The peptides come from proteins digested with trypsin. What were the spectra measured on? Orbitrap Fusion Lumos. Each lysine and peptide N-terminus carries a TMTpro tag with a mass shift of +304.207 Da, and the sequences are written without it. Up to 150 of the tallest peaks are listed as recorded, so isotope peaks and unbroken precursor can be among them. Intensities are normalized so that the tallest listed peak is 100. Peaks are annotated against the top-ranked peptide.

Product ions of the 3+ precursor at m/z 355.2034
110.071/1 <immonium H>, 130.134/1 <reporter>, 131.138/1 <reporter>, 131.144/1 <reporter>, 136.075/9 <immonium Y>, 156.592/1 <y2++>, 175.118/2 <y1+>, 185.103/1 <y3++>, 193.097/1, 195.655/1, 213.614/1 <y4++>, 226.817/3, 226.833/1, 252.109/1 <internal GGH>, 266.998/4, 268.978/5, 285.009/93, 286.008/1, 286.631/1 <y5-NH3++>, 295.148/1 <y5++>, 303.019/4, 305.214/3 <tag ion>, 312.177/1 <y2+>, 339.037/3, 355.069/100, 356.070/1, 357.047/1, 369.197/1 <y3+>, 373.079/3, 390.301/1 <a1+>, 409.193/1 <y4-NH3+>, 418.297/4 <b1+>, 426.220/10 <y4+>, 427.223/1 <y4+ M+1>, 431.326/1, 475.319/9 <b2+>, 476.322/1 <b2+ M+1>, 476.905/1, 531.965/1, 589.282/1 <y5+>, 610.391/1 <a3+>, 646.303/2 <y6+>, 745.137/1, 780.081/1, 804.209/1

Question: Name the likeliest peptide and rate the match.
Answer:
1. LGYGGHR [almost certain]